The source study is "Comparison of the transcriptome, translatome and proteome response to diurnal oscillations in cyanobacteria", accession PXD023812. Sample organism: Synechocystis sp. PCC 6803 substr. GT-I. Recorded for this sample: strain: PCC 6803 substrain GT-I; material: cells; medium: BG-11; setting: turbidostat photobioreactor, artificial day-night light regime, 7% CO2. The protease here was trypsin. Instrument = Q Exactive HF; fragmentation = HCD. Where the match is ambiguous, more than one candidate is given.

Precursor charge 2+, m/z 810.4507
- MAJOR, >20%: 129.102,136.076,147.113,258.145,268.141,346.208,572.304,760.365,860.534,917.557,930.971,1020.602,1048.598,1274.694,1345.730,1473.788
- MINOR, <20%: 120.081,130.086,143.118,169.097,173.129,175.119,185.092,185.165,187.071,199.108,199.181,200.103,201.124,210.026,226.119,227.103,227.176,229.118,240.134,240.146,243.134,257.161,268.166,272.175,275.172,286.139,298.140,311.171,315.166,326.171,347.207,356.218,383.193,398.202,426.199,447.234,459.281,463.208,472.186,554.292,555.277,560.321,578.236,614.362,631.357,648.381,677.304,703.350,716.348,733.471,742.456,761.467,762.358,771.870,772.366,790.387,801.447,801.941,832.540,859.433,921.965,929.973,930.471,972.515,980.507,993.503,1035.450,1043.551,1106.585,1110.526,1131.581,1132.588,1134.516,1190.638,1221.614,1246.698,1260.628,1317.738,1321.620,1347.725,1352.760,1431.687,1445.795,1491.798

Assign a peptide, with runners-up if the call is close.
{"(pyro)-QRPVLALVGMPEAQK": 0.99}

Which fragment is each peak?
y1 147.113
y2 275.172
y3 346.208
y5 572.304
y6 703.350
y7 760.365
y8 859.433
y9 972.515
y10 1043.551
y13 1352.760
b2 268.141
b6 648.381
b7 761.467
b8 860.534
b9 917.557
b9++ 459.281
b10 1048.598
b12 1274.694
b13 1345.730
b14 1473.788
y1-H2O 129.102
y1-NH3 130.086
y2-H2O 257.161
y2-NH3 258.145
y5-H2O 554.292
y5-NH3 555.277
b4-NH3 447.234
b5-NH3 560.321
b6-NH3 631.357
a2 240.146
a7 733.471
a8 832.540
a10 1020.602
a12 1246.698
a13 1317.738
a14 1445.795
prec-H2O++ 801.447
prec-NH3++ 801.941
int(PE-CO) 199.108
int(AQ) 200.103
int(PE) 227.103
int(PEA) 298.140
int(PEAQ) 426.199
Probably mixed in: GEVLDLNEEYALVR, 2+, precursor 810.42. Ions: y1 175.119, b2 187.071, b3 286.139, y8 993.503, y9 1106.585, y10 1221.614